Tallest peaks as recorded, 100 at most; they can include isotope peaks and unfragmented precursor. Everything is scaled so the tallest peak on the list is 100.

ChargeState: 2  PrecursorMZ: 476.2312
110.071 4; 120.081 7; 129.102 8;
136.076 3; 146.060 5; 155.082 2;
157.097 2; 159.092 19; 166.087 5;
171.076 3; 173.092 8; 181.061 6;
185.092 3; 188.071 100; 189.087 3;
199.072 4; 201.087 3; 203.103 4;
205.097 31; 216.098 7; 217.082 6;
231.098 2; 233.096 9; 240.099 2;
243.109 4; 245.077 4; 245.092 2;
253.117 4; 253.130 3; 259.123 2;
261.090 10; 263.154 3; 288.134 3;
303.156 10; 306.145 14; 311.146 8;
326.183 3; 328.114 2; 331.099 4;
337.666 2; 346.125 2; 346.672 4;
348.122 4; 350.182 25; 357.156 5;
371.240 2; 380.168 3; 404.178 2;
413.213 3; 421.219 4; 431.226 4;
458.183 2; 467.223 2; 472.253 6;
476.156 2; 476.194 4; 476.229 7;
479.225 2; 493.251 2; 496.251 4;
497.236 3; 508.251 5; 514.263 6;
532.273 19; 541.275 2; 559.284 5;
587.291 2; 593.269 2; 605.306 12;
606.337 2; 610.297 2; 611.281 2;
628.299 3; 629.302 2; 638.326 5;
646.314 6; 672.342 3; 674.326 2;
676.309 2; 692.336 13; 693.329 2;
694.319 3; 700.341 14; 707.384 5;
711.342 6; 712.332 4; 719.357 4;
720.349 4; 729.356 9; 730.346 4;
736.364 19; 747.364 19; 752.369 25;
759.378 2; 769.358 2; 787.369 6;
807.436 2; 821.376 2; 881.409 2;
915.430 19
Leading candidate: SQKGASSTW, confident, 99%
PTMs: none
Backbone bonds with an ion: 5 of 8
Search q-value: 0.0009
From protein: CCAAT/enhancer-binding protein zeta (CEBPZ, Q03701)
Species: Homo sapiens
Observed mass: 950.448 Da
Marked peaks:
159.092: imm W
199.072: b(2)-NH3
205.097: y(1)
216.098: b(2)
288.134: y(2)-H2O
306.145: y(2)
326.183: b(3)-H2O
467.223: parent-H2O++
472.253: b(5)
476.229: parent++
541.275: b(6)-H2O
559.284: b(6)
628.299: b(7)-H2O
629.302: b(7)-H2O M+1
646.314: b(7)
729.356: b(8)-H2O
736.364: y(7)
747.364: b(8)
Probably mixed in: DETLIHSH/2 at m/z 476.23, with y(2) 243.109, b(2) 245.077, b(3) 346.125, y(3) 380.168, y(4) 493.251, y(5) 606.337, y(6) 707.384

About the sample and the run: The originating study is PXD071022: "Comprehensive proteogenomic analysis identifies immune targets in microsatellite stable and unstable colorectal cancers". Sample species: Homo sapiens. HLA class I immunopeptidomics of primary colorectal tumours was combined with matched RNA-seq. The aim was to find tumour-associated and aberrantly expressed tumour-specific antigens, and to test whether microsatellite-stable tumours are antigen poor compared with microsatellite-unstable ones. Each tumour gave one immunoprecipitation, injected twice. The sample: material: primary tumor tissue (large intestine); clinical group: colorectal adenocarcinoma; extract: HLA class I peptides (W6/32 immunoprecipitation). No protease was added before measurement. The mass spectrometer was Orbitrap Ascend.